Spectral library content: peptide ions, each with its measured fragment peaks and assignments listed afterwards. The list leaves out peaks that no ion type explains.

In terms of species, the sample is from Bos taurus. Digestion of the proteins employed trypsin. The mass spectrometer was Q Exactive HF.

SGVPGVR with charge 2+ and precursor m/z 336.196
```text
	72.0813 <100> <Imm-V>
	428.2611 <79> <y(4)>
	214.6344 <44> <y(4)++>
	70.0656 <14> <Imm-P>
	331.2087 <7> <y(3)>
	145.0609 <7> <b(2)>
	175.1188 <7> <y(1)>
	244.1287 <7> <b(3)>
	411.2354 <7> <y(4)-NH3>
	60.0449 <4> <a(1)>
	155.0816 <3> <internal PG>
	216.1345 <3> <a(3)>
	254.1495 <2> <internal GVP>
	117.0662 <2> <a(2)>
	527.3312 <2> <y(5)>
	274.1880 <1> <y(2)>
	584.3563 <1> <y(6)>
	410.2523 <1> <y(4)-H2O>
	314.1826 <1> <y(3)-NH3>
	264.1686 <1> <y(5)++>
```
Conf.: 0.99

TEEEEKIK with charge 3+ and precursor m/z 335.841
```text
	444.2211 <100> <y(7)-NH3++>
	86.0968 <69> <Imm-L/I>
	74.0605 <63> <y(1)++>
	84.0448 <63> <Imm-E-H2O>
	129.1024 <58> <y(1)-H2O>
	443.7290 <40> <y(7)-H2O++>
	379.2077 <39> <y(6)-H2O++>
	147.1127 <35> <y(1)>
	102.0553 <32> <Imm-E>
	84.0812 <29> <Imm-K-NH3>
	203.1027 <24> <a(2)>
	130.0865 <24> <y(1)-NH3>
	231.0976 <21> <b(2)>
	241.0819 <17> <internal EE-H2O>
	260.1965 <15> <y(2)>
	250.1654 <13> <y(4)-H2O++>
	213.0871 <13> <b(2)-H2O>
	646.3754 <10> <y(5)>
	388.2930 <9> <y(3)>
	517.3320 <9> <y(4)>
	314.6867 <9> <y(5)-H2O++>
	259.0919 <8> <internal EE>
```
Conf.: 0.99

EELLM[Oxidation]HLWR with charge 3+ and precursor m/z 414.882
```text
	86.0969 <100> <Imm-L/I>
	611.3396 <31> <y(4)>
	379.6926 <26> <y(5)++>
	436.2333 <24> <y(6)++>
	306.1742 <20> <y(4)++>
	347.6931 <18> <y(5)-CH4SO++>
	404.2349 <17> <y(6)-CH4SO++>
	361.1973 <17> <y(2)>
	492.7745 <14> <y(7)++>
	474.2836 <13> <y(3)>
	175.1188 <11> <y(1)>
	241.0821 <11> <b(2)-H2O>
	694.3745 <10> <y(5)-CH4SO>
	102.0549 <10> <a(1)>
	460.7751 <7> <y(7)-CH4SO++>
	110.0708 <6> <Imm-H>
	758.3762 <6> <y(5)>
	231.0965 <5> <a(2)>
	285.1013 <4> <internal M[Oxidation]H>
	354.1665 <4> <b(3)-H2O>
	261.1255 <4> <internal LM[Oxidation]>
```
Conf.: 0.99

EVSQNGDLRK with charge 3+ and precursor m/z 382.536
```text
	459.2435 <100> <y(8)++>
	86.0969 <76> <Imm-L/I>
	702.3893 <70> <y(6)>
	84.0450 <69> <Imm-E-H2O>
	407.2150 <67> <y(7)-NH3++>
	129.1024 <63> <y(1)-H2O>
	84.0813 <61> <Imm-K-NH3>
	147.1128 <51> <y(1)>
	201.1236 <44> <a(2)>
	416.2999 <42> <y(3)>
	211.1080 <34> <b(2)-H2O>
	351.6989 <31> <y(6)++>
	588.3464 <30> <y(5)>
	208.6530 <29> <y(3)++>
	294.6792 <21> <y(5)++>
	102.0554 <20> <a(1)>
	130.0868 <20> <y(1)-NH3>
	406.7240 <20> <y(7)-H2O++>
	101.0713 <19> <Imm-Q>
```
Conf.: 0.99

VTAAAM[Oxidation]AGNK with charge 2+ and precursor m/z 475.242
```text
	72.0813 <100> <Imm-V>
	173.1284 <83> <a(2)>
	201.1234 <41> <b(2)>
	749.3598 <39> <y(8)>
	129.1026 <37> <y(1)-H2O>
	183.1128 <31> <b(2)-H2O>
	678.3226 <26> <y(7)>
	607.2871 <26> <y(6)>
	254.1496 <23> <b(3)-H2O>
	145.0973 <19> <internal TA-CO>
	443.2419 <15> <prec-CH4SO++>
	84.0812 <14> <Imm-K-NH3>
	147.1131 <13> <y(1)>
	261.1553 <13> <y(2)>
	173.0916 <11> <internal TA>
	318.1774 <9> <y(3)>
	389.2147 <9> <y(4)>
	130.0866 <8> <y(1)-NH3>
	74.0606 <8> <Imm-T>
	143.0813 <8> <internal AA>
	244.1655 <7> <a(3)>
	214.1205 <7> <internal AAA>
```
Conf.: 0.99

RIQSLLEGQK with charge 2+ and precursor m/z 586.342
```text
	129.1020 <100> <y(1)-H2O>
	147.1123 <96> <y(1)>
	577.8316 <80> <prec-NH3++>
	332.1912 <77> <y(3)>
	840.4905 <72> <b(7)>
	711.4465 <58> <b(6)>
	86.0967 <52> <Imm-L/I>
	84.0809 <46> <Imm-K-NH3>
	1025.5696 <45> <b(9)>
	258.1439 <44> <y(2)-NH3>
	130.0859 <39> <y(1)-NH3>
	598.3613 <36> <b(5)>
	897.5187 <35> <b(8)>
	102.0550 <24> <Imm-E>
	101.0708 <22> <Imm-Q>
	186.0867 <21> <internal GQ>
	577.3384 <18> <prec-H2O++>
	461.2326 <18> <y(4)>
	398.2464 <16> <b(3)>
	997.5690 <16> <y(9)-H2O>
	812.4958 <16> <a(7)>
	84.0446 <15> <Imm-E-H2O>
```
Conf.: 0.99